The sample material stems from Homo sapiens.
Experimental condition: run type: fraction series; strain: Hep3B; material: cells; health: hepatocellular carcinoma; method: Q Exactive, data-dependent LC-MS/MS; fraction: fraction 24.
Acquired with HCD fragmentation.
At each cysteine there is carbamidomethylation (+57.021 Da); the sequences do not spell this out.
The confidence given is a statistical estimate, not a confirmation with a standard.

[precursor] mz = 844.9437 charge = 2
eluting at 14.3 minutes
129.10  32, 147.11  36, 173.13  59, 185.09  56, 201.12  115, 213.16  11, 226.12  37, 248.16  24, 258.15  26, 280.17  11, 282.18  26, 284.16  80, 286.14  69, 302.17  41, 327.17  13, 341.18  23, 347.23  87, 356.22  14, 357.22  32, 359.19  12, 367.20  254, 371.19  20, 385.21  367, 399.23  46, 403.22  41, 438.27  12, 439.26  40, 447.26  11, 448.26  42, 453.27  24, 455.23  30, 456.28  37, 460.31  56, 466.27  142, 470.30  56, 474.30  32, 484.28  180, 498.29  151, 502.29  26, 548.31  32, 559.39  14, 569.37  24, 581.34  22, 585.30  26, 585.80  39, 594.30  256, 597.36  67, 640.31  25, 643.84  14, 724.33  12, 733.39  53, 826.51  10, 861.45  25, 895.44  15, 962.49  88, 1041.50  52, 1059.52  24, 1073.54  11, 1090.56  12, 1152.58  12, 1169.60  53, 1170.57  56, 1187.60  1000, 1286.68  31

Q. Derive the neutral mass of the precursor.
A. 1687.873 Da. Working: subtract the proton mass 1.00728 from the m/z, then multiply by 2.

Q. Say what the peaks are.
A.
129.10  y1-H2O
147.11  y1
173.13  a2
201.12  b2
226.12  internal-PQ
258.15  y2-NH3
284.16  b3-H2O
302.17  b3
327.17  internal-PQT
385.21  b4-H2O
399.23  internal-TTVP
403.22  b4
447.26  y4
455.23  internal-PQTQ
474.30  a5
484.28  b5-H2O
502.29  b5
548.31  y5
581.34  b6-H2O
585.30  y11-H2O++
585.80  y11-NH3++
594.30  y11++
640.31  internal-PQTQGQ
643.84  y12++
733.39  y7
861.45  y8
962.49  y9
1073.54  y10-NH3
1090.56  y10
1169.60  y11-H2O
1170.57  y11-NH3
1187.60  y11
1286.68  y12

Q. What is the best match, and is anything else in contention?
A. SLTTVPQTQGQTTAQK
Certainty: very strong, 99%

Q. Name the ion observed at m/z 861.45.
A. The peak at m/z 861.45 belongs to y8, i.e. the last 8 residues (QGQTTAQK), charge 1+.